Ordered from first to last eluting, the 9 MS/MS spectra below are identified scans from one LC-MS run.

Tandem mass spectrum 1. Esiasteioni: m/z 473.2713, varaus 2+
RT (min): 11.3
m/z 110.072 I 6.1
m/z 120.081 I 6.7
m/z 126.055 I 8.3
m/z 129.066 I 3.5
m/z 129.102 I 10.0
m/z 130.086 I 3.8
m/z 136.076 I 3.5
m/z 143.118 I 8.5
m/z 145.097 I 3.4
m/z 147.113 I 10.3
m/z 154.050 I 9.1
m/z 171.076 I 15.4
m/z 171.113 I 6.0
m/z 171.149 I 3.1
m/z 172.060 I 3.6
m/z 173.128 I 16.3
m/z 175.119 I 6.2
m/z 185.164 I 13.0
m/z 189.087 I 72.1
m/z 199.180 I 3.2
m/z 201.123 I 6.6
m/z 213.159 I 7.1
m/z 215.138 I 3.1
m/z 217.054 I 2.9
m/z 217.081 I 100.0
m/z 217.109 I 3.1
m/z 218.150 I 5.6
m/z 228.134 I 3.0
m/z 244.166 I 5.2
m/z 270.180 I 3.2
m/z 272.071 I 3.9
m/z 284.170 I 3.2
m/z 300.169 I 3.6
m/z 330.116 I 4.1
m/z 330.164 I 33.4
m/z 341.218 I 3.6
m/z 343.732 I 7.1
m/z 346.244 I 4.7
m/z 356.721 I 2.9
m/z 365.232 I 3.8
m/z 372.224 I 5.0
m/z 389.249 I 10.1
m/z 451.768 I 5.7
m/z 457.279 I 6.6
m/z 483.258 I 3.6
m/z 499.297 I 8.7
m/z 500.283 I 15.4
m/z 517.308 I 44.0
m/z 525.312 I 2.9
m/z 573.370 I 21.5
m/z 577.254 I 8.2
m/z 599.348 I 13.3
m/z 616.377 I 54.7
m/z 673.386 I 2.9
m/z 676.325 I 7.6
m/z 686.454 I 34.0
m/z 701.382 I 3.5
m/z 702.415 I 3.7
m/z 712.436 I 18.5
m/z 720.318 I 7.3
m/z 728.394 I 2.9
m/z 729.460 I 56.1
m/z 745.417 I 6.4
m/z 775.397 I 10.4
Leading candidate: SELVQK(carb)AK - probable
What each peak is:
b2	217.081
a2	189.087
y6	729.460
y5	616.377
y4	517.308
b3	330.164
y6-NH3	712.436
y4-NH3	500.283
y5-NH3	599.348
internal LV-CO	185.164
y1	147.113
y3	389.249
y1-H2O	129.102
y4-H2O	499.297
internal LV	213.159
y2-NH3	201.123
y2	218.150
y3-NH3	372.224
y1-NH3	130.086
y6 2+	365.232
internal LVQ	341.218
internal VQ	228.134
b6	728.394
y6-NH3 2+	356.721

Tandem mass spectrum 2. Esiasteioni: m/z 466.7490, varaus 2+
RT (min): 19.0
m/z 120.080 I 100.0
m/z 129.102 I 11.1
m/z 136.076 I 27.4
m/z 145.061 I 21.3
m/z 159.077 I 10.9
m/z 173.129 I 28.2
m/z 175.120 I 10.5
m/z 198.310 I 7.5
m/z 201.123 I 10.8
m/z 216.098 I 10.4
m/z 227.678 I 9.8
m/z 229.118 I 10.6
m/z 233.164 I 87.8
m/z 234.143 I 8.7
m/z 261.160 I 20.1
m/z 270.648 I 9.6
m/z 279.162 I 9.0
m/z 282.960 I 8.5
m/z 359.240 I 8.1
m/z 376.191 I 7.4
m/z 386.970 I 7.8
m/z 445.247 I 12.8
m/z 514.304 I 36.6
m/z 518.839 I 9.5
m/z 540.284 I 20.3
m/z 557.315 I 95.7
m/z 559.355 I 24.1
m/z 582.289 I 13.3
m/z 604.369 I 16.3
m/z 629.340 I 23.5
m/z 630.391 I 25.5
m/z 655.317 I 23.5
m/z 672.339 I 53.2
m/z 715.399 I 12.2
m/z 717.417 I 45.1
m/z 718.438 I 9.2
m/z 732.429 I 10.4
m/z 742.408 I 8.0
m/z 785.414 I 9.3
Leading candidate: FLDPK(carb)NR - probable
What each peak is:
immonium F	120.080
y4	557.315
a2	233.164
y5	672.339
y5-NH3	655.317
y4-NH3	540.284
b2	261.160
internal LD-CO	201.123
internal LD	229.118
y1	175.120
y4-NH3 2+	270.648
y4 2+	279.162
b3	376.191

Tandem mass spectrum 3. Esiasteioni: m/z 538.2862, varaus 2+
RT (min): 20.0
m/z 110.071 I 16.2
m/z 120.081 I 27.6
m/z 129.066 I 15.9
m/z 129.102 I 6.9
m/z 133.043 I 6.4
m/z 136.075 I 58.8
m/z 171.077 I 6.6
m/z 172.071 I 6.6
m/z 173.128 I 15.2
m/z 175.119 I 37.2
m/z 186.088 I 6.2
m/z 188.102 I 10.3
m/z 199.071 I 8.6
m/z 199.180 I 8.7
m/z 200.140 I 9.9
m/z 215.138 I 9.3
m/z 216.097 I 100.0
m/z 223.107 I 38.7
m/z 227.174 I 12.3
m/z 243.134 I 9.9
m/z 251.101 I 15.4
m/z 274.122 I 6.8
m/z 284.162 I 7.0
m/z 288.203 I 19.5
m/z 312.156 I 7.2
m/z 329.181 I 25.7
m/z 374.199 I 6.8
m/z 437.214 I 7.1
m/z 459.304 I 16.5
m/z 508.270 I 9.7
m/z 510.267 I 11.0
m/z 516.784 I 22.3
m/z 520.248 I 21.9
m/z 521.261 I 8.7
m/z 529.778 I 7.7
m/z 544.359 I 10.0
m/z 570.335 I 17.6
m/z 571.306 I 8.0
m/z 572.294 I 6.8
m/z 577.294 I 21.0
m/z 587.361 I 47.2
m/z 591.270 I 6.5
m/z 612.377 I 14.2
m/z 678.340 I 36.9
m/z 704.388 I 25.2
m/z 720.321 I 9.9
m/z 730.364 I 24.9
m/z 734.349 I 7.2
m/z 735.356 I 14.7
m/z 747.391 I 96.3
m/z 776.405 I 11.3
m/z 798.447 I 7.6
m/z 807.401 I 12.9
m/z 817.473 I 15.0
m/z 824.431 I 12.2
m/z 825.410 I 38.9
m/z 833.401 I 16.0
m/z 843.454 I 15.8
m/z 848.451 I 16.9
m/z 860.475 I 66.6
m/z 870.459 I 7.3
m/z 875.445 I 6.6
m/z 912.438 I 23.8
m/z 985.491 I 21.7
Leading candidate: TNLC(cam)QK(carb)IR - probable
What each peak is:
b2	216.097
y5	747.391
y6	860.475
y4	587.361
y1	175.119
b3	329.181
y5-NH3	730.364
y2	288.203
y4-NH3	570.335
y3	459.304
y6-NH3	843.454
a2	188.102
b2-NH3	199.071
precursor-NH3 2+	529.778
b3-NH3	312.156
internal LC(cam)	274.122
y5 2+	374.199
immonium C(cam)	133.043

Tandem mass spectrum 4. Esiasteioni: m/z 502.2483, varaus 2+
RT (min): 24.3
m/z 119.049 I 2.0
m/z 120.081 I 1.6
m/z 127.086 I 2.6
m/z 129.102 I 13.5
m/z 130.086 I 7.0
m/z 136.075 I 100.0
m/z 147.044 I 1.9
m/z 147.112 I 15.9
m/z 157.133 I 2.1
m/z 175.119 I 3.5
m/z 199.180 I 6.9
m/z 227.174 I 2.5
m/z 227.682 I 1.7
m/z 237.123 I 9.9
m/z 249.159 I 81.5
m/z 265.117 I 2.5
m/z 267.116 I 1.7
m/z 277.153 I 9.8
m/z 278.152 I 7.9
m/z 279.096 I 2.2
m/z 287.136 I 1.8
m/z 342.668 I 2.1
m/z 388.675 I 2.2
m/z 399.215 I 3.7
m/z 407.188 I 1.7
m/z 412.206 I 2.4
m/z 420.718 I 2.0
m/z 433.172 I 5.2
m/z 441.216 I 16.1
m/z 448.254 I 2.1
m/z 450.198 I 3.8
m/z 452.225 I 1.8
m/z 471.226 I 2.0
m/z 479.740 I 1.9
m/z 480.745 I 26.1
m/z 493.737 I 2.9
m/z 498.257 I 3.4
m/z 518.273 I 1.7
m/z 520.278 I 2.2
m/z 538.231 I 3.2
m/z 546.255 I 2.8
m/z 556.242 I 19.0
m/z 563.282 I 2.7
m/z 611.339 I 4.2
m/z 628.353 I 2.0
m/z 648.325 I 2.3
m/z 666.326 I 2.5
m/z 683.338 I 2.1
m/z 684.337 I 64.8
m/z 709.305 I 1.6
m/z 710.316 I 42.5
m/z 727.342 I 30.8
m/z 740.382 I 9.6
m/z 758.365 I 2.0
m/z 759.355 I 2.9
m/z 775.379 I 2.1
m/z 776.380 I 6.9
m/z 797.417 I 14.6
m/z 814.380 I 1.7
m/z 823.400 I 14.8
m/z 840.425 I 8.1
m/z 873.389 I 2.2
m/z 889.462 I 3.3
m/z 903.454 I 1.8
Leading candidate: YIK(carb)DYMK - probable
What each peak is:
immonium Y	136.075
a2	249.159
y5-NH3	710.316
y5	727.342
y4	556.242
y3	441.216
y1	147.112
y6-NH3	823.400
y1-H2O	129.102
b2	277.153
y6	840.425
y2	278.152
y1-NH3	130.086
internal K(carb)DY	450.198
y4-H2O	538.231
precursor-NH3 2+	493.737
b4-NH3	546.255
b4	563.282
y6-NH3 2+	412.206
internal DY	279.096
b3	448.254
y6 2+	420.718
internal K(carb)D	287.136

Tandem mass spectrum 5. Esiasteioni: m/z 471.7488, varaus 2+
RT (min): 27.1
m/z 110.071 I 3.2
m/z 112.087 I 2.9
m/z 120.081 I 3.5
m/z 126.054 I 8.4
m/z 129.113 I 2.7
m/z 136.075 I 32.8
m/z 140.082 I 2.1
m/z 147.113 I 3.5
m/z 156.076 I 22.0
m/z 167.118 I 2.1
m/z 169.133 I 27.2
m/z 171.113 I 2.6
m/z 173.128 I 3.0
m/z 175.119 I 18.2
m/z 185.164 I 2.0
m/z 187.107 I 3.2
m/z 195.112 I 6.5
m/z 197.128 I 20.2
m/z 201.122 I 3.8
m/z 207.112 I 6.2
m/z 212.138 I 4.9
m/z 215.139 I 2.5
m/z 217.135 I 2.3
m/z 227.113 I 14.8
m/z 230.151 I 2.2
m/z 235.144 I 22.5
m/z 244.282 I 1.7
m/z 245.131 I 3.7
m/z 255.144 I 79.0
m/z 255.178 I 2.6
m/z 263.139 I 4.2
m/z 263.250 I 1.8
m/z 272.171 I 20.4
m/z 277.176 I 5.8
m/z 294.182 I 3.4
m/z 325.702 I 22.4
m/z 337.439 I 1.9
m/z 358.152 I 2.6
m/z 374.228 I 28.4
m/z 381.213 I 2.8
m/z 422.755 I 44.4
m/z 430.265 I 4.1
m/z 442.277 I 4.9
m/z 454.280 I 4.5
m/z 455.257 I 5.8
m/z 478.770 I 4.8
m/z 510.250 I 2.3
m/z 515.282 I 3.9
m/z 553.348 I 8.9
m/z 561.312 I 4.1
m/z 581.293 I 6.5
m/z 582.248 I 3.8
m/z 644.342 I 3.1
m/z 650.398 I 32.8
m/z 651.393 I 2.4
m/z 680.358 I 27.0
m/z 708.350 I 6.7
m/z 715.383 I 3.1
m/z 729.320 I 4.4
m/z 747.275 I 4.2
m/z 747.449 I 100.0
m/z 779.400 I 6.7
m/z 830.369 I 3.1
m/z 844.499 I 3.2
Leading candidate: YVVAESFK - probable
What each peak is:
immonium Y	136.075
y6	680.358
a2	235.144
y5	581.293
b2	263.139
b2-H2O	245.131
y1	147.113
immonium F	120.081
y2	294.182
y3	381.213
y4	510.250

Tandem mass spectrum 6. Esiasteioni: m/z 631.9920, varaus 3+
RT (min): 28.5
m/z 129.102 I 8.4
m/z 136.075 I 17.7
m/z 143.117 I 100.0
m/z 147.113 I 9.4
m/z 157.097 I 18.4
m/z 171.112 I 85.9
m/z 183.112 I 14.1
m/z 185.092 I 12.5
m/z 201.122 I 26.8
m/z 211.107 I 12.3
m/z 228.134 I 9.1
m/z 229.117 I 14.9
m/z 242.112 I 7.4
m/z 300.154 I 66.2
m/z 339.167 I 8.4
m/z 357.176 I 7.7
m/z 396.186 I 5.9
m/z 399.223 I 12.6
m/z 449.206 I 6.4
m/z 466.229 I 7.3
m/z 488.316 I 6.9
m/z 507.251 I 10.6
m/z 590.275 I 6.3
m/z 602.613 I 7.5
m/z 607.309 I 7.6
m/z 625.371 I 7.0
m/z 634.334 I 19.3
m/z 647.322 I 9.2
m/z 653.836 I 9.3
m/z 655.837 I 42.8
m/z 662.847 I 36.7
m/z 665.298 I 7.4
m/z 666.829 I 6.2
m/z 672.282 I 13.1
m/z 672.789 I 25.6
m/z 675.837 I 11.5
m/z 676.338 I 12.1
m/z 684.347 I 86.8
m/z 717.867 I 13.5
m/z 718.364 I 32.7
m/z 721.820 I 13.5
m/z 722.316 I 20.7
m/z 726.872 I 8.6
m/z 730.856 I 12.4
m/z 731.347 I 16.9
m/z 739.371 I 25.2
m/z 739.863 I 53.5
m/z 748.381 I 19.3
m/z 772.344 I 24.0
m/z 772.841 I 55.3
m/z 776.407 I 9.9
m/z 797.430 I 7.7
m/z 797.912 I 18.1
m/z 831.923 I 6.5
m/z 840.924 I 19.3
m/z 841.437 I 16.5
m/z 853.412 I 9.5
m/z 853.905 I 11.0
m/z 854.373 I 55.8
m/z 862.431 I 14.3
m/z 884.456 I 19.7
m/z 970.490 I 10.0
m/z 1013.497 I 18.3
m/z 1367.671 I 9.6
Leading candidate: AVEVQGPSLESGDHGK(carb)IK - probable
What each peak is:
a2	143.117
y13 2+	684.347
b2	171.112
b3	300.154
y14-NH3 2+	739.863
y12 2+	655.837
internal SL	201.122
y14-H2O 2+	739.371
y8	884.456
y14 2+	748.381
internal PS-CO	157.097
y9	1013.497
y15 2+	797.912
internal VE	229.117
y16 2+	862.431
internal SL-H2O	183.112
b4	399.223
internal PS	185.092
internal VE-H2O	211.107
y13-NH3 2+ M+1	676.338
y13-NH3 2+	675.837
y9 2+	507.251
y1	147.113
y12-NH3 2+	647.322
internal VQ	228.134
internal EVQ-H2O	339.167
y1-H2O	129.102
internal EVQ	357.176
y7	797.430
y11 2+	607.309
internal GPS	242.112
y5	625.371
y4	488.316

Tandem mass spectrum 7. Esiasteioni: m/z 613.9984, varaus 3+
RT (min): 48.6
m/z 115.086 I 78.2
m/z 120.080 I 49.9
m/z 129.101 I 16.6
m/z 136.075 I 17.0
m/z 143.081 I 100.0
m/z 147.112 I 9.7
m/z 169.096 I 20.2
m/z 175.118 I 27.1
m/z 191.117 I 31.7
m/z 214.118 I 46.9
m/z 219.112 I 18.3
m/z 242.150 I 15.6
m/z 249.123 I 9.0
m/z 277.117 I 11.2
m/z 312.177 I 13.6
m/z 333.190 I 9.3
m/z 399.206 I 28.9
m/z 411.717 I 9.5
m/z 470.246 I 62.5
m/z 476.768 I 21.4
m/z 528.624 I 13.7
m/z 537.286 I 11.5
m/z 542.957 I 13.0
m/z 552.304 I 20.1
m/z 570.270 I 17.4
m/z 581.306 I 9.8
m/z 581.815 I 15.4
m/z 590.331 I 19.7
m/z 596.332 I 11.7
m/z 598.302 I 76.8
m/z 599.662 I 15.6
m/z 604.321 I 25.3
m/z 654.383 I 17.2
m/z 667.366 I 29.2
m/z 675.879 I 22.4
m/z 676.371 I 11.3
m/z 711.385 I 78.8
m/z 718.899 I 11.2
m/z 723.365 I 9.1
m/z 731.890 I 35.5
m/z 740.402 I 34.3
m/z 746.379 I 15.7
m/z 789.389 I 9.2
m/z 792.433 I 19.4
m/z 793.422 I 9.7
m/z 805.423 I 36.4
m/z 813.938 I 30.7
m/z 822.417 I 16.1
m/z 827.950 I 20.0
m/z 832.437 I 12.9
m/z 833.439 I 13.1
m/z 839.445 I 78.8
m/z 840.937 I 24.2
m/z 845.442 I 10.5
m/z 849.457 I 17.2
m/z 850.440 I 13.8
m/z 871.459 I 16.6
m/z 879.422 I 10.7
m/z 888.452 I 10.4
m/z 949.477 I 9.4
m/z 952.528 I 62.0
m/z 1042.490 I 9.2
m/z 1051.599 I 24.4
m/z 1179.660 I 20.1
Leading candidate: AAAFEK(carb)QVLQLQASHR - probable
What each peak is:
b2	143.081
y7	839.445
y6	711.385
a2	115.086
y5	598.302
y4	470.246
y8	952.528
immonium F	120.080
b3	214.118
y13-NH3 2+	805.423
y12-NH3 2+	731.890
y12 2+	740.402
internal AF-CO	191.117
y13 2+	813.938
y11-NH3 2+	667.366
y3	399.206
y1	175.118
y9	1051.599
y14-NH3 2+	840.937
y11 2+	675.879
y8 2+	476.768
y10	1179.660
y10 2+	590.331
internal AF	219.112
y14 2+	849.457
y7-NH3	822.417
internal LQ	242.150
y10-NH3 2+	581.815
y2	312.177
b15 2+	833.439
y13 3+	542.957
internal FE	277.117
b8	888.452
y7-NH3 2+	411.717
b7	789.389
internal FE-CO	249.123

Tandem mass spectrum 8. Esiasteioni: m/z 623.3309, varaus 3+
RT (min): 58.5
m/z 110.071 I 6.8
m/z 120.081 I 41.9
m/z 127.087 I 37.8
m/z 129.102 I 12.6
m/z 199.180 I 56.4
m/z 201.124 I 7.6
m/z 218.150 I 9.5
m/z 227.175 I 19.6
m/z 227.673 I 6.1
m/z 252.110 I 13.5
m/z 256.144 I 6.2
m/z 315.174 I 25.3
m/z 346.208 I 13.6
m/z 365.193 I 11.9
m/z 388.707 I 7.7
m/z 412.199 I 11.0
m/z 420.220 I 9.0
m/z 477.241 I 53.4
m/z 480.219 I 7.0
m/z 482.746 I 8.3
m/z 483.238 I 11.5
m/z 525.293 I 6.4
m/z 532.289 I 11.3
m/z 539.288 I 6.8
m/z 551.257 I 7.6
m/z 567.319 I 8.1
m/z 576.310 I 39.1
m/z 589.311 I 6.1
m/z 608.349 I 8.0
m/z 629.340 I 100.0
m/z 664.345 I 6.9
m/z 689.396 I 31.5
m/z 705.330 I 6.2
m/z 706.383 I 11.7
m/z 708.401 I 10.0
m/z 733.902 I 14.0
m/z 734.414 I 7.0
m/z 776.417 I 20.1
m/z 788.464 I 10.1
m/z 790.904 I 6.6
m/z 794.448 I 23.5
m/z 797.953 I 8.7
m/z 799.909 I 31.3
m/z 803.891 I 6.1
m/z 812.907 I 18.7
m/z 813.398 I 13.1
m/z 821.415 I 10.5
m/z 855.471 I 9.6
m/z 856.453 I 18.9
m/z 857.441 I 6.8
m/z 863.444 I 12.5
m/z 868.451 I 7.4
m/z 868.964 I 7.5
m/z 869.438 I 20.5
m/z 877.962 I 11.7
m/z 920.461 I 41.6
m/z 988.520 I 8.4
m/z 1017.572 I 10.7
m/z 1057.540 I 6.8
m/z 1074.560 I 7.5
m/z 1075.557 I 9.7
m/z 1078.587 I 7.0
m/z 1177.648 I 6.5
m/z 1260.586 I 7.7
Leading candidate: ILGGHLDAK(carb)GSFPWQAK - probable
What each peak is:
y5	629.340
a2	199.180
immonium F	120.081
y8	920.461
y5 2+	315.174
y16-NH3 2+	869.438
y6	776.417
b2	227.175
y15-NH3 2+	812.907
y3	346.208
internal GGH	252.110
y1-H2O	129.102
y7	863.444
internal LGGH	365.193
b7	706.383
y16 2+	877.962
internal PWQA	483.238
y4	532.289
internal PWQ	412.199
y15 2+	821.415
b11-NH3	1075.557
y2	218.150
b10-NH3	988.520
y11-NH3	1260.586
y6 2+	388.707
y2-NH3	201.124
b11-H2O	1074.560
immonium H	110.071

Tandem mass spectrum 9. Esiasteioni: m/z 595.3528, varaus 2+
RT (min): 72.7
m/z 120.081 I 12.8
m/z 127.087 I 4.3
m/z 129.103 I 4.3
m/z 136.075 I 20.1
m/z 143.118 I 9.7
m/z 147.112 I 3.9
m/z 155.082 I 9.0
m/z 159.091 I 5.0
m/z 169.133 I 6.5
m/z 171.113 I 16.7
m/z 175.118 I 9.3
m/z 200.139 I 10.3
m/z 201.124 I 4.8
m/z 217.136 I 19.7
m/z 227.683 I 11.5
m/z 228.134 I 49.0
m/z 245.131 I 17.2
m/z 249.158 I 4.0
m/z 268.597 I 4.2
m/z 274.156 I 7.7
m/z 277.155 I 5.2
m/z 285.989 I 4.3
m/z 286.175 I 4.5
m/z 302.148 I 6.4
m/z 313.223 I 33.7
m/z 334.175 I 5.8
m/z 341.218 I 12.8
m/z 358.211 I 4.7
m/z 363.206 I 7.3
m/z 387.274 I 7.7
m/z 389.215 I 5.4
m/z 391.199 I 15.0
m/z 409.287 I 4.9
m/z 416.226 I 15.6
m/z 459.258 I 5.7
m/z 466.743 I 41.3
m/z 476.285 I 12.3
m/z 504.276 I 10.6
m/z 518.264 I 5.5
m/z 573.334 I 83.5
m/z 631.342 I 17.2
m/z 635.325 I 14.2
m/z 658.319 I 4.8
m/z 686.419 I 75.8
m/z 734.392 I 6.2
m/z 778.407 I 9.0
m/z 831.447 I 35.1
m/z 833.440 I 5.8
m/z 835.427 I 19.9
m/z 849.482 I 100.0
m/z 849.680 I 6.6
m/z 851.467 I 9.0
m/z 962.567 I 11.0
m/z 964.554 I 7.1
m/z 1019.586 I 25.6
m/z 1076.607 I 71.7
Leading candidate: IGGLYLGELVR - secure
What each peak is:
y7	849.482
y5	573.334
y6	686.419
y10	1076.607
b3	228.134
a4	313.223
y9	1019.586
immonium Y	136.075
b2	171.113
internal GGLY	391.199
b4	341.218
a5	476.285
y8	962.567
b5	504.276
a3	200.139
a2	143.118
y1	175.118
y3	387.274
internal GLY	334.175
internal LY	277.155
internal LY-CO	249.158

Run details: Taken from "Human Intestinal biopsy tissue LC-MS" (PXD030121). The sample was obtained from Homo sapiens. The sample: material: colon biopsy tissue; clinical group: severe ulcerative colitis; treatment: none (no infliximab history). Cleavage enzyme: trypsin. Measured on Orbitrap Exploris 480 (HCD).